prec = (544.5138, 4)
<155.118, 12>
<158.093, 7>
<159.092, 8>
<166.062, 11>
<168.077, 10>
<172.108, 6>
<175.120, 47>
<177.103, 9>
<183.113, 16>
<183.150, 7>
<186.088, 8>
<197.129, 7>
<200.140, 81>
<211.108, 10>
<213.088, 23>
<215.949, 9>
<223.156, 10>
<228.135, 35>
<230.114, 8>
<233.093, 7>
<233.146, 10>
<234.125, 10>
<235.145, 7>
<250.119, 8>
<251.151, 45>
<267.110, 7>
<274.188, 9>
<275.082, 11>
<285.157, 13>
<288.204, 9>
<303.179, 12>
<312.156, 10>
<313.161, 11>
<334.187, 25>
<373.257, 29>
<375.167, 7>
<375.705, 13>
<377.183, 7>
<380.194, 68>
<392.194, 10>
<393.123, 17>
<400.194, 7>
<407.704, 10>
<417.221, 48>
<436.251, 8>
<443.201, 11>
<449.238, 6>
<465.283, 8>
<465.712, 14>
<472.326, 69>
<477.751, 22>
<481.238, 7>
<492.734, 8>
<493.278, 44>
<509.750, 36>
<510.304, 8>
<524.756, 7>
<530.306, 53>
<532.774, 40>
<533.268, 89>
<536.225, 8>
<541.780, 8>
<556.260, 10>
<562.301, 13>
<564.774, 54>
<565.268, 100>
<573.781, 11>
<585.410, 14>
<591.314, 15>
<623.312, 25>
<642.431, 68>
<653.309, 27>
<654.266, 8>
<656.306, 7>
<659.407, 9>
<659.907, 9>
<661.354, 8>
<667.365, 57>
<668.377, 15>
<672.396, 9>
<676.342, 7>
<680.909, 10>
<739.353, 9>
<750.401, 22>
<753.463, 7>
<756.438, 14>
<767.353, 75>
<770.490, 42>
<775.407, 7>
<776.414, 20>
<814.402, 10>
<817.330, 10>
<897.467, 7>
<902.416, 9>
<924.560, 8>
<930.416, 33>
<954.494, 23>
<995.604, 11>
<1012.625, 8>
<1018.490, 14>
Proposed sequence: IHEIC(+57.02)NYVQGFM(+15.99)HLNQR, 99%
Mods: carbamidomethylation on C5 and oxidation on M12; Molecular formula: C94H143N29O27S2; Calculated monoisotopic mass: 2174.0150 Da; Precursor mass error: +5.1 ppm; Organism: Methanococcus maripaludis
Fragment ions: 158.093 is y1-NH3 | 175.120 is y1 | 186.088 is int. QG | 200.140 is int. VQ-CO | 223.156 is a2 | 228.135 is int. VQ | 251.151 is b2 | 267.110 is int. HE | 275.082 is int. C(+57.02)N | 285.157 is int. VQG | 303.179 is y2 | 334.187 is y5++ | 375.705 is y6-CH4SO++ | 377.183 is int. NYV | 380.194 is b3 | 400.194 is y3-NH3 | 407.704 is y6++ | 417.221 is y3 | 449.238 is y7-CH4SO++ | 465.283 is a4 | 465.712 is b7++ | 477.751 is y8-CH4SO++ | 481.238 is y7++ | 493.278 is b4 | 509.750 is y8++ | 530.306 is y4 | 541.780 is y9-CH4SO++ | 565.268 is y9-NH3++ | 573.781 is y9++ | 591.314 is y10-CH4SO++ | 623.312 is y10++ | 653.309 is b5 | 667.365 is y5 | 739.353 is a6 | 750.401 is y6-CH4SO | 767.353 is b6 | 814.402 is y6 | 897.467 is y7-CH4SO | 902.416 is a7 | 930.416 is b7 | 954.494 is y8-CH4SO | 1018.490 is y8

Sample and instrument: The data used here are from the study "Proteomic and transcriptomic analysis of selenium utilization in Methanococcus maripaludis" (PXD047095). Sample source (organism): Methanococcus maripaludis. Sample details: strain: JJ (DSM 2067); genome: CP026606; material: cells; medium: McSe medium. The peptides come from proteins digested with trypsin. The mass spectrometer used was Q Exactive, with HCD as the fragmentation method.